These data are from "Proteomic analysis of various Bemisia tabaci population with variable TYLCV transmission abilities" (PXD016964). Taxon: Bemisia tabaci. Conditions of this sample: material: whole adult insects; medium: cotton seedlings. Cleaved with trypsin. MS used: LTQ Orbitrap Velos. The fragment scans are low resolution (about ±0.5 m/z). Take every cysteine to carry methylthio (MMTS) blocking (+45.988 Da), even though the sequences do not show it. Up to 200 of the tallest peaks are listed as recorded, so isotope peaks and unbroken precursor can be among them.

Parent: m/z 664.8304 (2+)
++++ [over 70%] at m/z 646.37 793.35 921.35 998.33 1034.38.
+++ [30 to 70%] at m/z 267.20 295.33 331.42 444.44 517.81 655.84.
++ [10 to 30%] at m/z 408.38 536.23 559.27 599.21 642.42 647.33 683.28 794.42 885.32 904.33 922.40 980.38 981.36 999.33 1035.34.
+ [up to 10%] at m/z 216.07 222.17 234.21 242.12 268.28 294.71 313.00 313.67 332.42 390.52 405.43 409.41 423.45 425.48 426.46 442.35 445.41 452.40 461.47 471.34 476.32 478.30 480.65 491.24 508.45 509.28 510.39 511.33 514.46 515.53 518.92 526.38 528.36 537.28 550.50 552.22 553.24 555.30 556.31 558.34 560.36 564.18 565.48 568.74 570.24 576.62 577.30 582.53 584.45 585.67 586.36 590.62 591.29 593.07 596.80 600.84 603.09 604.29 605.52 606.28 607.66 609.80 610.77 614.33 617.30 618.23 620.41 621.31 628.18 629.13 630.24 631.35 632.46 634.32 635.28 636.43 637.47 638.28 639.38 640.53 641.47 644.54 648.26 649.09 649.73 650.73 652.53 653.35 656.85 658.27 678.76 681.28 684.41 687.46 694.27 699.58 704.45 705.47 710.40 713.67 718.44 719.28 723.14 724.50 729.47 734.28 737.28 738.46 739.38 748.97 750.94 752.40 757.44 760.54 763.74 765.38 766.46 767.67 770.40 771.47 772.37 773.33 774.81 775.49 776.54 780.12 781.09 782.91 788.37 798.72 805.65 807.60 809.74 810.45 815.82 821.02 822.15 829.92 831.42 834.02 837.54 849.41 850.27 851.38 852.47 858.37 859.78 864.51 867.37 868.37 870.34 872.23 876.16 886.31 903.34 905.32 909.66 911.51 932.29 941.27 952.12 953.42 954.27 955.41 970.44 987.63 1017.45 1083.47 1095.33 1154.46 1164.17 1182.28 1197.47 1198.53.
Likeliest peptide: MYIQFSDLPSK
Probability correct: 99%
Chemical formula: C61H93N13O18S
Calculated monoisotopic mass: 1327.6482 Da
Mass error: -1.5 ppm
Bonds covered: 9 of 10
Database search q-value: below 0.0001
Protein match: L-dopachrome isomerase (BEMITA_LOCUS6877, A0A9P0G3U9)
Location: 95-105
Order not fixed by the main ion series: S10-K11
Annotated peaks:
234.21: y2+
331.42: y3+
444.44: y4+
559.27: y5+
646.37: y6+
793.35: y7+
921.35: y8+
1034.38: y9+
517.81: y9++
1197.47: y10+
599.21: y10++
295.33: b2+
408.38: b3+
536.23: b4+
683.28: b5+
770.40: b6+
885.32: b7+
998.33: b8+
904.33: y8-NH3+
867.37: b7-H2O+
980.38: b8-H2O+
267.20: a2+
655.84: precursor-H2O++
409.41: b3+ iso1
445.41: y4+ iso1
537.28: b4+ iso1
560.36: y5+ iso1
647.33: y6+ iso1
684.41: b5+ iso1
771.47: b6+ iso1
794.42: y7+ iso1
886.31: b7+ iso1
905.32: y8-NH3+ iso1
922.40: y8+ iso1
999.33: b8+ iso1
1035.34: y9+ iso1
1198.53: y10+ iso1